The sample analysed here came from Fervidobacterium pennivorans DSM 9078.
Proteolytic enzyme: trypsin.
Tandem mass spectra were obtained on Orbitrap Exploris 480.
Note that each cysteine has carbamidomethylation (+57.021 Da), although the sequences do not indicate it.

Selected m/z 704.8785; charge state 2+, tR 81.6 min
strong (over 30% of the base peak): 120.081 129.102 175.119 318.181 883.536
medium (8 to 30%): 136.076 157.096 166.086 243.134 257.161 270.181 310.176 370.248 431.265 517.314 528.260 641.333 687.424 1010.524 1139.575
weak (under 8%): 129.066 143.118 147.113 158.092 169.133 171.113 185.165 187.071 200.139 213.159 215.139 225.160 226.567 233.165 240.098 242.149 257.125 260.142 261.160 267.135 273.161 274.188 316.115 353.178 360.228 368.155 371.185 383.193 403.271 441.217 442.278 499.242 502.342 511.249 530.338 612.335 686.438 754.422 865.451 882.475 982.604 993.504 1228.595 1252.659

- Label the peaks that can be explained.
  129.102 a2 | 136.076 immonium Y | 157.096 b2 | 270.181 b3 | 310.176 y2 | 441.217 y3 | 641.333 y5 | 754.422 y6 | 865.451 y7-NH3 | 882.475 y7 | 993.504 y8-NH3 | 1010.524 y8 | 1139.575 y9 | 1252.659 y10

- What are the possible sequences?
  GVLEQQLLSMKY (99%)